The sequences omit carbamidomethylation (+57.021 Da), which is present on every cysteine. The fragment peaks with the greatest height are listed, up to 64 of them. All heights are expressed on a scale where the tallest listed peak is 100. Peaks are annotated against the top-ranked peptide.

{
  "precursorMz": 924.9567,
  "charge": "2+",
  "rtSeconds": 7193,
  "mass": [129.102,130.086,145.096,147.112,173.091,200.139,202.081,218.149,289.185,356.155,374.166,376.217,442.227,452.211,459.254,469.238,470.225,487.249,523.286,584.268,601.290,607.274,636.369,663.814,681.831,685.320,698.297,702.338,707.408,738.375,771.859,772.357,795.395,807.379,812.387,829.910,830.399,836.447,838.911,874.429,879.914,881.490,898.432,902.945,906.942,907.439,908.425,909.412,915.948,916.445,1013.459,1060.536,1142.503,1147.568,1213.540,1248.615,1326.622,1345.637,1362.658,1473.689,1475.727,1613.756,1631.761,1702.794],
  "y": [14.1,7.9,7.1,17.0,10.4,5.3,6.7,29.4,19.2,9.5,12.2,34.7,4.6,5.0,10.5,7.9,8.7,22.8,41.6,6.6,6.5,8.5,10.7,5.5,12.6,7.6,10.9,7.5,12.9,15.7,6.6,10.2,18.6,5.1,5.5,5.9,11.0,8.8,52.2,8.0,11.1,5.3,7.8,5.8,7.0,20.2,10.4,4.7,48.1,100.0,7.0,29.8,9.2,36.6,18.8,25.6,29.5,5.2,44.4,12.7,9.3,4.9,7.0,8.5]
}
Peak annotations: 129.102 is y1-H2O+, 130.086 is y1-NH3+, 145.096 is a2+, 147.112 is y1+, 173.091 is b2+, 200.139 is y2-H2O+, 202.081 is SN internal, 218.149 is y2+, 289.185 is y3+, 356.155 is b4-H2O+, 374.166 is b4+, 376.217 is y4+, 459.254 is a5+, 469.238 is b5-H2O+, 470.225 is b5-NH3+, 487.249 is b5+, 523.286 is y5+, 584.268 is b6-NH3+, 601.290 is b6+, 607.274 is b12++, 636.369 is y6+, 663.814 is b13++, 681.831 is y13++, 702.338 is b7+, 707.408 is y7+, 738.375 is y14++, 771.859 is b15-H2O++, 772.357 is b15-H2O++ 13C, 795.395 is y15++, 807.379 is b16-H2O++, 829.910 is y16-H2O++, 830.399 is y16-NH3++, 836.447 is y8+, 838.911 is y16++, 874.429 is y17++, 908.425 is b9-H2O+, 915.948 is parent-H2O++, 916.445 is parent-NH3++, 1013.459 is b10+, 1060.536 is y10+, 1142.503 is b11+, 1147.568 is y11+, 1213.540 is b12+, 1248.615 is y12+, 1326.622 is b13+, 1345.637 is y13-NH3+, 1362.658 is y13+, 1473.689 is b14+, 1613.756 is b16-H2O+, 1631.761 is b16+, 1702.794 is b17+
Call: TASNLNTSHSEAIFSAAK
Est. probability: 99%
Mods: none | Molecular formula: C78H125N23O29 | Monoisotopic mass: 1847.9014 Da | Cleavages seen: 16 of 17 | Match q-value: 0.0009 | Cleavage: one end was not made by the enzyme | Order not fixed by the main ion series: H9-S10

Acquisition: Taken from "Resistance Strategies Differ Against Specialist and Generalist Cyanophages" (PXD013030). Conditions of this sample: organism: Synechococcus; treatment: cyanophage infection. Digestion protease: trypsin. Peptides were fragmented with HCD and the spectra were recorded on Q Exactive.